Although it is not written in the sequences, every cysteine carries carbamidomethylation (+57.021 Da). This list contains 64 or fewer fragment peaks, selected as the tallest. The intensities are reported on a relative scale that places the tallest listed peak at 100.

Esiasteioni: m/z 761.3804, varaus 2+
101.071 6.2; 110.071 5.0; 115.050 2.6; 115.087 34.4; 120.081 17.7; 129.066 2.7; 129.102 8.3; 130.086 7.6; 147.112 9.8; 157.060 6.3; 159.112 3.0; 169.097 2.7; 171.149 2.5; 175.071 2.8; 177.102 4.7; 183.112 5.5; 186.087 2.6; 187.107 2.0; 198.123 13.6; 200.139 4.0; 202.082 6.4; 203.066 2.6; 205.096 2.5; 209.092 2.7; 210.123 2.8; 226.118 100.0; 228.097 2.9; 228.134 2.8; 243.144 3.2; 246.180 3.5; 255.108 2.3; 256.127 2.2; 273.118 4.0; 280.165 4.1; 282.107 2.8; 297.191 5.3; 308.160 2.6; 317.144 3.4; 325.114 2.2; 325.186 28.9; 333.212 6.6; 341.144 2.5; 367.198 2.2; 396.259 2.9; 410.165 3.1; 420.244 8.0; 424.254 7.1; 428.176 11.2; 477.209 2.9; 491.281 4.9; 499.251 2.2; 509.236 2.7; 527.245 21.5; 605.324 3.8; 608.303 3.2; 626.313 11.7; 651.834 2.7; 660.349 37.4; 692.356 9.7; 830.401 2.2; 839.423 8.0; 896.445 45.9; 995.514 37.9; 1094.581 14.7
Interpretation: SDPQVVGFSNASSVK
Estimated confidence: very high
Mods: none; Elemental formula: C65H104N18O24; Calculated monoisotopic mass: 1520.7471 Da; Bonds covered: 12 of 14; Precursor neutral mass: 1520.746 Da; Residues the ladder does not order: S1-D2, P3-Q4
Fragment ions:
101.071 6.2 [imm Q]; 110.071 5.0 [?]; 115.050 2.6 [?]; 115.087 34.4 [?]; 120.081 17.7 [imm F]; 129.066 2.7 [?]; 129.102 8.3 [y1-H2O]; 130.086 7.6 [y1-NH3]; 147.112 9.8 [y1]; 157.060 6.3 [?]; 159.112 3.0 [internal-SV-CO]; 169.097 2.7 [internal-SV-H2O]; 171.149 2.5 [?]; 175.071 2.8 [a2]; 177.102 4.7 [internal-GF-CO]; 183.112 5.5 [?]; 186.087 2.6 [internal-NA]; 187.107 2.0 [internal-SV]; 198.123 13.6 [internal-PQ-CO]; 200.139 4.0 [internal-QV-CO]; 202.082 6.4 [internal-SN]; 203.066 2.6 [b2]; 205.096 2.5 [internal-GF]; 209.092 2.7 [?]; 210.123 2.8 [?]; 226.118 100.0 [internal-PQ]; 228.097 2.9 [?]; 228.134 2.8 [internal-QV]; 243.144 3.2 [?]; 246.180 3.5 [y2]; 255.108 2.3 [internal-SNA-H2O]; 256.127 2.2 [?]; 273.118 4.0 [internal-SNA]; 280.165 4.1 [?]; 282.107 2.8 [b3-H2O]; 297.191 5.3 [?]; 308.160 2.6 [?]; 317.144 3.4 [?]; 325.114 2.2 [?]; 325.186 28.9 [internal-PQV]; 333.212 6.6 [y3]; 341.144 2.5 [internal-DPQ]; 367.198 2.2 [?]; 396.259 2.9 [?]; 410.165 3.1 [b4-H2O]; 420.244 8.0 [y4]; 424.254 7.1 [internal-PQVV]; 428.176 11.2 [b4]; 477.209 2.9 [?]; 491.281 4.9 [y5]; 499.251 2.2 [a5]; 509.236 2.7 [b5-H2O]; 527.245 21.5 [b5]; 605.324 3.8 [y6]; 608.303 3.2 [b6-H2O]; 626.313 11.7 [b6]; 651.834 2.7 [y13-NH3++]; 660.349 37.4 [y13++]; 692.356 9.7 [y7]; 830.401 2.2 [b8]; 839.423 8.0 [y8]; 896.445 45.9 [y9]; 995.514 37.9 [y10]; 1094.581 14.7 [y11]

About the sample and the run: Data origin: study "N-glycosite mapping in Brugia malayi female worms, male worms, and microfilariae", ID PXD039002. The sample was obtained from Brugia malayi. Sample conditions: material: microfilariae; time: microfilariae; treatment: PNGase F deglycosylation in 18O water; extract: total tryptic peptides (no enrichment). The digesting enzyme was trypsin. Instrument = Q Exactive; fragmentation = HCD.